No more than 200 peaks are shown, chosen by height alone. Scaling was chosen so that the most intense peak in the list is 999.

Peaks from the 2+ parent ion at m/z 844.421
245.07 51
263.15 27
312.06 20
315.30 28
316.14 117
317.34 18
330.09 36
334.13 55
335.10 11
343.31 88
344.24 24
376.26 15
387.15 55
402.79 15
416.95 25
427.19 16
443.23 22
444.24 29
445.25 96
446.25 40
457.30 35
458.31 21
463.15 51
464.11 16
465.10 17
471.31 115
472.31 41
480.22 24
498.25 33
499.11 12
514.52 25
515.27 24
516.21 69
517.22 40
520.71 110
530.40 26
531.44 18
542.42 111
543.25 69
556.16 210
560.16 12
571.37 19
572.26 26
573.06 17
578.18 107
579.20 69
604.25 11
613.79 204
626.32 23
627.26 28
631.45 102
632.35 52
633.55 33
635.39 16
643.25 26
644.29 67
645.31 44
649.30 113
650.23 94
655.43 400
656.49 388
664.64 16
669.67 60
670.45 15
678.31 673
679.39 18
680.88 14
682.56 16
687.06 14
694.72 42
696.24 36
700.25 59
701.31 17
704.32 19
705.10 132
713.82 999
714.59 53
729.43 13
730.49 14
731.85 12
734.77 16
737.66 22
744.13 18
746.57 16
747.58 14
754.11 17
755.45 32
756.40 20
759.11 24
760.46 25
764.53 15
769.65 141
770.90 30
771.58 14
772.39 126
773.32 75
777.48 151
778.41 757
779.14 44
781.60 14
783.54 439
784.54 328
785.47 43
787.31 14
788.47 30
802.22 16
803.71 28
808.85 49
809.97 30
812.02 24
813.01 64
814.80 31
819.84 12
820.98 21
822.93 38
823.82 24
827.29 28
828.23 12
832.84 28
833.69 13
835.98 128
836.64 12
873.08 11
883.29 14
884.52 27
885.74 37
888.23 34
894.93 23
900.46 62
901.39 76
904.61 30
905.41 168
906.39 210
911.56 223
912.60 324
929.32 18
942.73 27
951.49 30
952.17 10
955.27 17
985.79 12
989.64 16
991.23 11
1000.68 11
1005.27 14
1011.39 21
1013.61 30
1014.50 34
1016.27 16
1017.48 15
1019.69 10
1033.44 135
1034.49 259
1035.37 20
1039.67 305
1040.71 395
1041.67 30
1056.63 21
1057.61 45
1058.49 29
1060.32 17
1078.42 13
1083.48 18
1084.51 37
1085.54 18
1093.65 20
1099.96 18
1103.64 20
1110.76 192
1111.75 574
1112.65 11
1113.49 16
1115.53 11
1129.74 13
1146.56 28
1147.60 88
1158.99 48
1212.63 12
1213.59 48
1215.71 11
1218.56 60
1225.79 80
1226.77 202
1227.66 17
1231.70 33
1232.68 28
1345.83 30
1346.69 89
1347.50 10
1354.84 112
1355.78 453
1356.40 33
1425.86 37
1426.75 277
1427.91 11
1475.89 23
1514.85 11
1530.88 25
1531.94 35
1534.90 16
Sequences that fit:
- [TMT6plex]-IQALQQQADEAED (confidence 99%)
Mods: a TMT 6/10/11-plex tag on the N-terminus; Molecular formula: C67[13C]4H115N18[15N]O28; Matched intensity: 23%; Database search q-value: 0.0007; Species: Homo sapiens
Ions assigned:
mz,ion
263.15,y2
315.30,a1
316.14,y3-H2O
334.13,y3
343.31,b1
445.25,y4-H2O
446.25,y4-H2O isotope
463.15,y4
464.11,y4 isotope
471.31,b2
472.31,b2 isotope
542.42,b3
578.18,y5
649.30,y6
655.43,b4
755.45,a5
777.48,y7
783.54,b5
905.41,y8
911.56,b6
1033.44,y9
1039.67,b7
1093.65,b8-NH3
1110.76,b8
1146.56,y10
1225.79,b9
1354.84,b10
1425.86,b11

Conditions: The sample derives from Homo sapiens. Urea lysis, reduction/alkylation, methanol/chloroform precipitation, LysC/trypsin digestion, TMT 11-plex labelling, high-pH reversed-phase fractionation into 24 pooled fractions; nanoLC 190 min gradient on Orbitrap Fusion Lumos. The digest was prepared with trypsin. Instrument used: Orbitrap Fusion Lumos. Fragmentation used: CID. Fragment m/z values are accurate only to about 0.5.